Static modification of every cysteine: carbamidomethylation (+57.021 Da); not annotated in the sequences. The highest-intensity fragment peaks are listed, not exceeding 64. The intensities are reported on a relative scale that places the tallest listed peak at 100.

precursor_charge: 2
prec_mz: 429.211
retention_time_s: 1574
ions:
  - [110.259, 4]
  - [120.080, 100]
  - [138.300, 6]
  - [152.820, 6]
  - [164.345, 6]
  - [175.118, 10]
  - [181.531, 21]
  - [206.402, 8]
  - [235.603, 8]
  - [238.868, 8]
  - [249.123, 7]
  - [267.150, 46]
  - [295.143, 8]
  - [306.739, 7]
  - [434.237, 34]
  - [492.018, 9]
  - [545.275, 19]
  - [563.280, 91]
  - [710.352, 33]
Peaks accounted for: [(175.118, "y(1) +R"), (434.237, "y(4) +TAS"), (563.280, "y(5) +E"), (710.352, "y(6) +F"), (295.143, "b(2) +FF"), (545.275, "y(5)-H2O"), (267.150, "a(2)"), (120.080, "immonium F")]
Ranked matches:
1. FFETASR 98%
Calculated monoisotopic mass: 856.4079 Da
Matched intensity: 79%
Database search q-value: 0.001
Order not shown by the fragments: T4-S6

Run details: Organism(s): Homo sapiens. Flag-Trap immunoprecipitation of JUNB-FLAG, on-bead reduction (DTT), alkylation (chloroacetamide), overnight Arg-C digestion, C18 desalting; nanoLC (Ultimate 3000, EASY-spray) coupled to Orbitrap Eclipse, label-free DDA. Sample details: strain: HAP1; material: cells; genotype: ADO knockout, transfected with JUNB-FLAG plasmid; health: chronic myelogenous leukemia derived cell line; treatment: non-targeting control siRNA; dose: 25 nM siRNA; medium: IMDM; extract: JUNB-FLAG immunoprecipitation (Flag-Trap), Arg-C digest. Instrument = Orbitrap Eclipse; fragmentation = HCD.